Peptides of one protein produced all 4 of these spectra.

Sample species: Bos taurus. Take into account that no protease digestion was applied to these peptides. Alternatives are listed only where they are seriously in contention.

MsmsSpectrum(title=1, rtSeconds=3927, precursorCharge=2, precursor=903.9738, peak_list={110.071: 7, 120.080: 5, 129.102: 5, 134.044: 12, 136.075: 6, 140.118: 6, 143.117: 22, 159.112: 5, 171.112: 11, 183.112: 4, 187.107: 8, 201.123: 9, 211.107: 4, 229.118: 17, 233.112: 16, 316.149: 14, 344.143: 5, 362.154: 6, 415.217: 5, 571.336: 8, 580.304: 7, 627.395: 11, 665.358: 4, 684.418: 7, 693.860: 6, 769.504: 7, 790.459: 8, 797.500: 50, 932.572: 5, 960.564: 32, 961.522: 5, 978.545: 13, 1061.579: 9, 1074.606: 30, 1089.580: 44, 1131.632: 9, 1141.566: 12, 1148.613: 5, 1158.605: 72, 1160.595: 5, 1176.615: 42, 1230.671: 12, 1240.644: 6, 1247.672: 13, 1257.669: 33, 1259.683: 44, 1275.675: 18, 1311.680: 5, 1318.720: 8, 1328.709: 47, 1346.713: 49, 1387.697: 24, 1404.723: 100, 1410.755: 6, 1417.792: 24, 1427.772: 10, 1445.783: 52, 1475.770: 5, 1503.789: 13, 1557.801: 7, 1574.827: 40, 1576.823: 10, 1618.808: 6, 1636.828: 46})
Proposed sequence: AVPFRILYNGQSVEVD
Confidence: 0.99
Labelled peaks: 1445.78: b13, 797.50: b7, 1346.71: b12, 1328.71: b12-H2O, 1636.83: y14, 1259.68: b11, 1574.83: b14, 960.56: b8, 1074.61: b9, 1417.79: a13, 143.12: a2, 229.12: internal-VE, 233.11: y2, 316.15: internal-SVE, 134.04: y1, 171.11: b2, 627.40: internal-PFRIL, 1427.77: b13-H2O, 201.12: internal-VE-CO, 1131.63: b10, 187.11: internal-SV, 1318.72: a12, 571.34: b5, 790.46: internal-PFRILY, 1557.80: b14-NH3, 769.50: a7, 684.42: b6, 362.15: y3, 136.08: imm. Y, 1618.81: y14-H2O, 120.08: imm. F, 159.11: internal-SV-CO, 344.14: y3-H2O, 415.22: internal-SVEV, 932.57: a8, 211.11: internal-VE-H2O

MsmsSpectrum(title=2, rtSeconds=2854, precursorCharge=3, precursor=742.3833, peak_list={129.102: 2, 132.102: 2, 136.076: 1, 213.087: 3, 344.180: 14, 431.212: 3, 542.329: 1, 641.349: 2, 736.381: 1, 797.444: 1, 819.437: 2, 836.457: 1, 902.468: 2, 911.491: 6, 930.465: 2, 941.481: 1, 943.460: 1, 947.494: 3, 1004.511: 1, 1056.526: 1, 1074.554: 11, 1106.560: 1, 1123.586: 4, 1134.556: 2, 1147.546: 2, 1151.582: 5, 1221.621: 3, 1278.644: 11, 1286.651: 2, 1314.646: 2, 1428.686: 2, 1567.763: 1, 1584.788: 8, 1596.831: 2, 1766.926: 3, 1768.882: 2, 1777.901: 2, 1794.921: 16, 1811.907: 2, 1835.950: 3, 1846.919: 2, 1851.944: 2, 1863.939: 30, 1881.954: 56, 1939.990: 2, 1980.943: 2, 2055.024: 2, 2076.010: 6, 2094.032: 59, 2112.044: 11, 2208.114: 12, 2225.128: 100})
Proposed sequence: LGDKKNYQGFYNRPLSPDL
Confidence: 0.99
Labelled peaks: 2225.13: p, 2094.03: b18, 1881.95: b16, 1863.94: b16-H2O, 1794.92: b15, 344.18: y3, 1074.55: y9, 1278.64: y11, 2112.04: y18, 1584.79: b13, 911.49: y8, 2076.01: b18-H2O, 1151.58: b10, 1123.59: a10, 213.09: internal-PD, 431.21: y4, 947.49: b8, 1221.62: y10, 1766.93: a15, 1314.65: b11, 2055.02: y17, 1777.90: b15-NH3, 1939.99: y16, 930.47: b8-NH3, 1811.91: y15, 1286.65: a11, 1134.56: b10-NH3, 641.35: y6, 132.10: y1, 1428.69: b12, 819.44: b7, 1004.51: b9, 736.38: p-H2O+++, 1567.76: b13-NH3, 797.44: y7, 1056.53: y18++, 941.48: b16++, 136.08: imm. Y, 542.33: b5

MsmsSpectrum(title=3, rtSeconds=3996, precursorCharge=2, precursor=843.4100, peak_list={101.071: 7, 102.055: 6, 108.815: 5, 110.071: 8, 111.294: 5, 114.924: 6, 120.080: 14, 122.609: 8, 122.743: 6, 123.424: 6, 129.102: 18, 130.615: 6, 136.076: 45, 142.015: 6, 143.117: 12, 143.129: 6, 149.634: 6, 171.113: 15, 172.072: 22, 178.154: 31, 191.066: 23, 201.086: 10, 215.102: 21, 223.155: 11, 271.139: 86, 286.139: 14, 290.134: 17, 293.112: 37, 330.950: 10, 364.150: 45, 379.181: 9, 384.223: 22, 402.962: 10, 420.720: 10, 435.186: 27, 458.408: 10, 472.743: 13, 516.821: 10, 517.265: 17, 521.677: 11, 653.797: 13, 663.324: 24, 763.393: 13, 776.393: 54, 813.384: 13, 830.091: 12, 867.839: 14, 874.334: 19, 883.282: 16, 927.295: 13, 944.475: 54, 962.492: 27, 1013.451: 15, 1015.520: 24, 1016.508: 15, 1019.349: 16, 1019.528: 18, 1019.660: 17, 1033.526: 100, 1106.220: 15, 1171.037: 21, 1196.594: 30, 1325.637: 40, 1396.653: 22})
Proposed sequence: NGVITQYSVAYEAVDG
Confidence: 0.99
Labelled peaks: 1033.53: b10, 271.14: b3, 944.48: b9-H2O, 776.39: b7, 136.08: imm. Y, 364.15: internal-AYE, 1325.64: b12, 293.11: internal-YE, 1196.59: b11, 435.19: internal-AYEA, 962.49: b9, 1015.52: b10-H2O, 191.07: y2, 172.07: b2, 384.22: b4, 215.10: internal-VD, 290.13: y3, 1016.51: b10-NH3, 171.11: internal-VA, 286.14: internal-AVD, 143.12: internal-VA-CO, 201.09: internal-EA, 101.07: imm. Q, 102.06: imm. E

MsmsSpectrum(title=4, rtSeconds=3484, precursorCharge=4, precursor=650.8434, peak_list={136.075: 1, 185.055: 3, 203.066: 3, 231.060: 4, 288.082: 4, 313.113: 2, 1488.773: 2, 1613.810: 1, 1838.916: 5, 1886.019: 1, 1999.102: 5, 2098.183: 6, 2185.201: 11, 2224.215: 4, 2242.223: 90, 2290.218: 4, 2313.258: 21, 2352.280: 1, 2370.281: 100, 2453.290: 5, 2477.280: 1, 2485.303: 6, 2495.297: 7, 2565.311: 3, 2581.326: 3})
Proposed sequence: DDGAGSVLRIQPLRVQRDEAIYE
Confidence: 0.99
Labelled peaks: 2370.28: y21, 2242.22: y19, 2313.26: y20, 2185.20: y18, 2485.30: y22, 2098.18: y17, 1999.10: y16, 2453.29: b22, 288.08: b3, 2290.22: b21, 231.06: b2, 2224.22: y19-H2O, 203.07: a2, 1488.77: y12, 136.08: imm. Y, 2352.28: y21-H2O, 1886.02: y15

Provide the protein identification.
Receptor-type tyrosine-protein phosphatase F (PTPRF, A7MBJ4).